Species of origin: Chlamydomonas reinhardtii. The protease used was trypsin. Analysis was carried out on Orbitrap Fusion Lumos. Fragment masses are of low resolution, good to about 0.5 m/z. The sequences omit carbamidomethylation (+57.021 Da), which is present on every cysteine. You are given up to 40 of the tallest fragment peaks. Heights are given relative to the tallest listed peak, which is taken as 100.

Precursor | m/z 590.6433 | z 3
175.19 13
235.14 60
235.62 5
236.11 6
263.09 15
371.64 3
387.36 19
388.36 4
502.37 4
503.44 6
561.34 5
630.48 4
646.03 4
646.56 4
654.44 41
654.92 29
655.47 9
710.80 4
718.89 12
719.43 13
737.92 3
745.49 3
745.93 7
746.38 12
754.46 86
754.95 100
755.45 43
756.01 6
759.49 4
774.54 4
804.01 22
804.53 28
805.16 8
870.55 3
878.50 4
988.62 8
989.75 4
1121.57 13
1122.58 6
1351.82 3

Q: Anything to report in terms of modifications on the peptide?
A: No, there is none to report.

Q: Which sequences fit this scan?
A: YVAEYRTQEKDIVR (high, 99%)

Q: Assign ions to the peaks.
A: y12++ (754.46); a2 (235.14); y10++ (654.44); y13++ (804.01); y3 (387.36); b2 (263.09); y1 (175.19); y11++ (718.89); y8 (988.62); y12+++ (503.44); y3 isotope (388.36); y6 (759.49); y8 isotope (989.75); y5 (630.48); y4 (502.37); y7-NH3 (870.55); y12-H2O++ (745.49)